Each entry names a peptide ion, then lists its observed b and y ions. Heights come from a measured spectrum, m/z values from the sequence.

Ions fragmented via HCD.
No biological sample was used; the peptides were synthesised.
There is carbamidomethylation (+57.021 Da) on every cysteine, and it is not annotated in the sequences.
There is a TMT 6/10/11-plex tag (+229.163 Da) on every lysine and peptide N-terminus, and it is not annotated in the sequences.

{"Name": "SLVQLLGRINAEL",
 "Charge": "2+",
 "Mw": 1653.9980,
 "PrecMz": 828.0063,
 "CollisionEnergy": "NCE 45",
 "mz": [1338.8103, 1225.7263, 1126.6578, 998.5993, 940.6029, 885.5153, 883.5814, 772.4312, 770.4974, 715.4097, 662.4191, 657.4133, 613.3668, 548.8557, 529.3547, 430.2863, 317.2022, 132.1019],
 "h": [7, 5, 8, 5, 7, 14, 10, 13, 44, 6, 4, 100, 4, 10, 67, 72, 91, 6],
 "assignment": ["y12", "y11", "y10", "y9", "b7", "y8", "b6", "y7", "b5", "y6", "b10²⁺", "b4", "y11²⁺", "b8²⁺", "b3", "b2", "b1", "y1"]}

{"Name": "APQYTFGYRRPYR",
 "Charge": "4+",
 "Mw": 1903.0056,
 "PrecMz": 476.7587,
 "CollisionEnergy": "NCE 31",
 "mz": [802.4100, 790.4297, 753.8837, 689.8544, 689.3820, 657.3456, 608.3227, 577.3052, 557.7989, 535.2758, 526.3187, 490.5999, 484.2647, 460.2387, 435.2350, 405.8842, 398.2601, 372.2017, 323.1789, 301.2073, 296.1717, 175.1190],
 "h": [9, 6, 7, 51, 20, 2, 72, 6, 51, 45, 100, 14, 18, 16, 17, 17, 7, 11, 3, 70, 2, 16],
 "assignment": ["y12²⁺", "b5", "y11²⁺", "y10²⁺", "b4", "b9²⁺", "y9²⁺", "b12³⁺", "y8²⁺", "y12³⁺", "b3", "b10³⁺", "y7²⁺", "y10³⁺", "y3", "y9³⁺", "b2", "y8³⁺", "y7³⁺", "b1", "y4²⁺", "y1"]}

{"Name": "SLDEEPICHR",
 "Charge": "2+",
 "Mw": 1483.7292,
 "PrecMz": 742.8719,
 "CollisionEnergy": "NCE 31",
 "mz": [1310.6249, 1173.5659, 1168.5415, 1055.4575, 1013.5353, 940.4305, 811.3879, 803.3984, 682.3453, 674.3558, 545.3132, 430.2863, 317.2022, 312.1779, 175.1190],
 "h": [30, 20, 20, 20, 20, 90, 30, 80, 80, 30, 100, 10, 30, 20, 70],
 "assignment": ["b9", "b8", "y9", "y8", "b7", "y7", "y6", "b5", "y5", "b4", "b3", "b2", "b1", "y2", "y1"]}

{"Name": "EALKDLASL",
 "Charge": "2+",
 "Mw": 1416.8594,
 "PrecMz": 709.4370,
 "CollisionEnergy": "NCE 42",
 "mz": [1059.6611, 1015.6188, 988.6240, 875.5400, 643.8896, 600.3737, 564.8551, 543.3340, 508.3130, 450.7996, 430.2499, 403.2551, 359.2128, 219.1339, 132.1019],
 "h": [4, 3, 2, 5, 5, 13, 21, 15, 100, 7, 21, 1, 24, 2, 1],
 "assignment": ["y8", "b5", "y7", "y6", "b8²⁺", "b7²⁺", "b6²⁺", "b3", "b5²⁺", "b4²⁺", "b2", "y4", "b1", "y2", "y1"]}

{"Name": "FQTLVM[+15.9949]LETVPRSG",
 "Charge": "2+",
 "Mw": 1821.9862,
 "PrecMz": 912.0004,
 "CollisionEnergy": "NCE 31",
 "mz": [1446.7621, 1318.7035, 1308.7070, 1217.6559, 1207.6594, 1104.5718, 1078.6168, 1005.5034, 965.5328, 858.4680, 830.9683, 818.4974, 745.3839, 719.4290, 616.3413, 606.3448, 515.2936, 505.2972, 416.2252, 377.2386],
 "h": [9, 10, 8, 6, 17, 14, 7, 12, 21, 62, 13, 100, 17, 55, 77, 50, 22, 63, 71, 91],
 "assignment": ["y13", "y12", "b9", "y11", "b8", "y10", "b7", "y9", "b6", "y8", "b12²⁺", "b5", "y7", "b4", "y6", "b3", "y5", "b2", "y4", "b1"]}

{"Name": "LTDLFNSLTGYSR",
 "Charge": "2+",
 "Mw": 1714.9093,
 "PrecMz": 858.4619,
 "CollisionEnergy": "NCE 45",
 "mz": [1157.5950, 1044.5109, 1020.5563, 933.5243, 897.4424, 819.4814, 783.3995, 696.3675, 672.4130, 583.2834, 559.3289, 482.2358, 444.3019, 425.2143, 343.2543, 262.1510, 175.1190],
 "h": [8, 3, 4, 10, 4, 19, 6, 4, 39, 7, 100, 13, 14, 5, 49, 15, 65],
 "assignment": ["y10", "y9", "b7", "b6", "y8", "b5", "y7", "y6", "b4", "y5", "b3", "y4", "b2", "y3", "b1", "y2", "y1"]}